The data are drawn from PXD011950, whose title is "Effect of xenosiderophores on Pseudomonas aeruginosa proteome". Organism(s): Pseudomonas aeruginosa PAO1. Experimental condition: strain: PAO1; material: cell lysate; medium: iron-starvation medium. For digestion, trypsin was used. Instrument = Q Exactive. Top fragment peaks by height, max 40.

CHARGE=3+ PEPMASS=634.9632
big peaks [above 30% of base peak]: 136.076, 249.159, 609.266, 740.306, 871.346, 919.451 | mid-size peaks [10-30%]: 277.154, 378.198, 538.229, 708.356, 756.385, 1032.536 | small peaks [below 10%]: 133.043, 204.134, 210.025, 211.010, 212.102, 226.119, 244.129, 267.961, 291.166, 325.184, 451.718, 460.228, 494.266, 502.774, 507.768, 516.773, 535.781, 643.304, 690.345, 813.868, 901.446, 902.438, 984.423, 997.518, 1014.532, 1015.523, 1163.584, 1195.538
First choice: YIDKSTPNLMMAC(cam)SSGK
Posterior probability: 99%
Elemental formula: C79H131N21O27S3
Calculated mass: 1901.8685 Da
Cleavages seen: 10 of 16
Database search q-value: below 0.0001
Peaks accounted for: 133.043 immonium C(cam) | 136.076 immonium Y | 204.134 y2 | 212.102 internal-PN | 244.129 internal-DK | 249.159 a2 | 277.154 b2 | 291.166 y3 | 325.184 internal-PNL | 378.198 y4 | 451.718 b8-17^2+ | 460.228 b8^2+ | 507.768 b9-18^2+ | 516.773 b9^2+ | 538.229 y5 | 609.266 y6 | 690.345 b6-18 | 708.356 b6 | 740.306 y7 | 813.868 y15^2+ | 871.346 y8 | 901.446 b8-18 | 919.451 b8 | 984.423 y9 | 1014.532 b9-18 | 1032.536 b9 | 1163.584 b10